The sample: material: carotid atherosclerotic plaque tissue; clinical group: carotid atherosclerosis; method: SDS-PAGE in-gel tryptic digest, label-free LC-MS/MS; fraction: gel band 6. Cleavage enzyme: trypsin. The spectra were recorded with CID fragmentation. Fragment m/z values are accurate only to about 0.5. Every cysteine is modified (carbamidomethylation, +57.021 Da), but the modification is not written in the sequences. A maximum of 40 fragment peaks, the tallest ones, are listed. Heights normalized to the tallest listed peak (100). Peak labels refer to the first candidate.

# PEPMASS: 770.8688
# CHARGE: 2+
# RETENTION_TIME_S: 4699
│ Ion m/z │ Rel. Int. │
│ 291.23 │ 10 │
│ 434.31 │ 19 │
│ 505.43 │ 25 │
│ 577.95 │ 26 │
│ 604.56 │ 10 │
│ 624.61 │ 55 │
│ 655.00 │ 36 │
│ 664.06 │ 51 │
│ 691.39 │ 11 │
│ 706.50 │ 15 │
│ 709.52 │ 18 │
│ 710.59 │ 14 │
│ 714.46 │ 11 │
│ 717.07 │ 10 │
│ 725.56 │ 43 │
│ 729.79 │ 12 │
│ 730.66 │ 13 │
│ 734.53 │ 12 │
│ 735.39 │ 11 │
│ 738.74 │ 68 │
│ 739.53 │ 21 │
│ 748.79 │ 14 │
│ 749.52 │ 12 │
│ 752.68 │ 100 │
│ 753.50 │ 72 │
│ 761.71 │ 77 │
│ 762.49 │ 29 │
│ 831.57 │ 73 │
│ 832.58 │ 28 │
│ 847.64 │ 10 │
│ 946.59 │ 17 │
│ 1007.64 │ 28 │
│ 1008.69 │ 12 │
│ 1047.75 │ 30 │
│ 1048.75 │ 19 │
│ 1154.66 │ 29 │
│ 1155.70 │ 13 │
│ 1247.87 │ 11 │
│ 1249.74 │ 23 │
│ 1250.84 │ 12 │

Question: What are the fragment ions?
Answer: 434.31 y4; 505.43 y5 +A; 604.56 y6 +V; 847.64 y8 +NE; 1007.64 y9 +C; 1154.66 y10 +M(ox); 577.95 y10++; 664.06 y12++ +TA; 714.46 y13++ +T; 761.71 prec-H2O++; 1008.69 y9 iso1; 1155.70 y10 iso1

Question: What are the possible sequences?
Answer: LTTAM(ox)CNEVASLSK
Posterior probability: 0.99

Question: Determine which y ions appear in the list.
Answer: y4, y5, y6, y8, y9, y10, y12 and y13.

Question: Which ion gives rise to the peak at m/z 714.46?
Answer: For m/z 714.46, the assignment is y13++: the last 13 residues (TTAMCNEVASLSK), charge 2+.

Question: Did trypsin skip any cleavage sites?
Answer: Zero missed sites.